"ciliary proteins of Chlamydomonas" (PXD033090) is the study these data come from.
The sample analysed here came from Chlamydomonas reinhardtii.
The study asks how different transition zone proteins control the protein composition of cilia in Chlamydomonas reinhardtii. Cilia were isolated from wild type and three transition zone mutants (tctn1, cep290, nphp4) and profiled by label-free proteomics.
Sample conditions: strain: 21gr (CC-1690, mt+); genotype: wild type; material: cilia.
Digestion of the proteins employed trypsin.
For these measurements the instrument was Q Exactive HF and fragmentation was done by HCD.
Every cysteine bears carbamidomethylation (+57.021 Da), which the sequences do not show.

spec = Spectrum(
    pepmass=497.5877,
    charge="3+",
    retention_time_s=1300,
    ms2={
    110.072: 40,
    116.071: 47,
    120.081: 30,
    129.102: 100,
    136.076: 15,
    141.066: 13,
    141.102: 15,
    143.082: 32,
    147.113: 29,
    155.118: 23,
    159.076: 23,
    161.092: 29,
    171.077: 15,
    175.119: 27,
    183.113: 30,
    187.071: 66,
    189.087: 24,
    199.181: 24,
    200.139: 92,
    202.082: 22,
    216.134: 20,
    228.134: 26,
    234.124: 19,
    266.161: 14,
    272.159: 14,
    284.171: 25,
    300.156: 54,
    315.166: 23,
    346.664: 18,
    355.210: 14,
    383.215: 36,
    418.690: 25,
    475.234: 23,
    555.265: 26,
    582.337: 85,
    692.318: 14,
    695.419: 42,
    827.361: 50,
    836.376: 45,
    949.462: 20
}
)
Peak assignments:
110.072	immonium H
175.119	y1
200.139	a2
228.134	b2
315.166	internal LNS
346.664	y6^2+
383.215	y3
418.690	y8^2+
475.234	y9^2+
555.265	y5
692.318	y6
836.376	y8
949.462	y9
Candidate: NLNSLIGSHGDHAR
Conf.: 0.99
Lower-ranked matches: none
Elemental formula: C61H99N23O21
Mass error: +1.8 ppm
Cleavages seen: 7 of 13
Source protein: Uncharacterized protein (CHLRE_12g522150v5, A0A2K3D452)
Protein positions: 168-181
Taxon: Chlamydomonas reinhardtii
Precursor neutral mass: 1489.741 Da
Order not shown by the fragments: N1-L2, N3-L5, G7-S8, G10-D11, H12-A13